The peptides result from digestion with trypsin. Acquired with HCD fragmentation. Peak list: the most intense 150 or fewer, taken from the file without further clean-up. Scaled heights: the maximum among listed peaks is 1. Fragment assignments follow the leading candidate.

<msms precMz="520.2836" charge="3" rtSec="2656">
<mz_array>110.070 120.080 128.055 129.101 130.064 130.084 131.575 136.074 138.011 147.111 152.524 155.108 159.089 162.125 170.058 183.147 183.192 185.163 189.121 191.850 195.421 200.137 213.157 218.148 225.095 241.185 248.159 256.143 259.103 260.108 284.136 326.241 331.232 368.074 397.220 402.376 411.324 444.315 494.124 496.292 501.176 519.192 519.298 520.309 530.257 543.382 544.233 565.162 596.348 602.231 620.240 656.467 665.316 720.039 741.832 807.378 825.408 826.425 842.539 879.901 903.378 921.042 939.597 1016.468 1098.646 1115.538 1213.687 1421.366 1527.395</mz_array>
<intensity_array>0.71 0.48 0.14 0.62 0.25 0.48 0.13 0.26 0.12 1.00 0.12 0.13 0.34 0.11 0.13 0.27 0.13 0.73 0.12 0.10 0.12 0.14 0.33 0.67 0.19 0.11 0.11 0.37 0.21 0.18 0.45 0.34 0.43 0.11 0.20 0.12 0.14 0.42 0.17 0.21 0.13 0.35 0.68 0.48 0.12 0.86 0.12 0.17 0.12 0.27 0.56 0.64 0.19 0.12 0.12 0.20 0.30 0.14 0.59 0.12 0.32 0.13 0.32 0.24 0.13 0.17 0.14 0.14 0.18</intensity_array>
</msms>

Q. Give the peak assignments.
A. 147.111: y1 +K; 218.148: y2 +A; 331.232: y3 +I; 444.315: y4 +I; 543.382: y5 +V; 656.467: y6 +I; 842.539: y7 +W; 939.597: y8 +P; 620.240: b5; 903.378: b7 +PW; 129.101: y1-H2O; 130.084: y1-NH3; 200.137: y2-H2O; 501.176: b4-H2O; 602.231: b5-H2O; 185.163: int. IV-CO; 213.157: int. IV; 225.095: int. HS; 256.143: int. PW-CO; 284.136: int. PW; 326.241: int. IVI; 397.220: int. PWI; 496.292: int. PWIV; 110.070: immonium H; 159.089: immonium W

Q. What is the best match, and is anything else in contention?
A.
1. (ac)-DHSHTPWIVIIAK: 99%

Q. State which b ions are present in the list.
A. b5 and b7.

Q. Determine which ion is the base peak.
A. It is y1 at m/z 147.111: the last residue (K), charge 1+.

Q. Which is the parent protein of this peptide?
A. NEDD8-activating enzyme E1 regulatory subunit (NAE1, Q13564), residues 208 to 220.